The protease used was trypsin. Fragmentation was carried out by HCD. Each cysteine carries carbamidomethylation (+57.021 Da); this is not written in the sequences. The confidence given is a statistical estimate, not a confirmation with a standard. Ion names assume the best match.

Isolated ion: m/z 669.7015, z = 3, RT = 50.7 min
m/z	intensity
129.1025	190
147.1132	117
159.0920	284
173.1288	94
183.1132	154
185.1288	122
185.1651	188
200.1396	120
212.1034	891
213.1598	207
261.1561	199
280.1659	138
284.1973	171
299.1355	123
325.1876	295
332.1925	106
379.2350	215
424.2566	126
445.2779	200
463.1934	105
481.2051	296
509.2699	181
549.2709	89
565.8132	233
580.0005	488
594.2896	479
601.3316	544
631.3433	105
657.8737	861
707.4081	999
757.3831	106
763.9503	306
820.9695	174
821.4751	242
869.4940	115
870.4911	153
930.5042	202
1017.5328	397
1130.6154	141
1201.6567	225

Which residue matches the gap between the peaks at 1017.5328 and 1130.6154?
Gap of 113.0826 observed, consistent with residue mass 113.0841 for leucine or isoleucine (L/I).

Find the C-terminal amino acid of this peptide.
That is lysine (K).

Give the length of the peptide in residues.
Residue count: 20.

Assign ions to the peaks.
129.1025 = y1-18, 147.1132 = y1, 185.1288 = internal IA, 185.1651 = internal IV-28, 200.1396 = internal KA, 212.1034 = internal PN, 213.1598 = internal IV, 261.1561 = y2, 284.1973 = internal VIA, 299.1355 = internal SPN, 325.1876 = internal PNI, 332.1925 = y3, 424.2566 = internal PNIV, 445.2779 = y4, 463.1934 = b5-18, 481.2051 = b5, 509.2699 = y10^2, 565.8132 = y11^2, 580.0005 = y17^3, 594.2896 = b6, 601.3316 = y12^2, 631.3433 = y6, 657.8737 = y13^2, 707.4081 = y14^2, 763.9503 = y15^2, 820.9695 = y16^2, 821.4751 = y16^2 M+1, 869.4940 = y17^2, 930.5042 = y9, 1017.5328 = y10, 1130.6154 = y11, 1201.6567 = y12

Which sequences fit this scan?
[-17.0265]-QASPNIVIALSGNKADLANK
Match probability: 99%
Could also be: none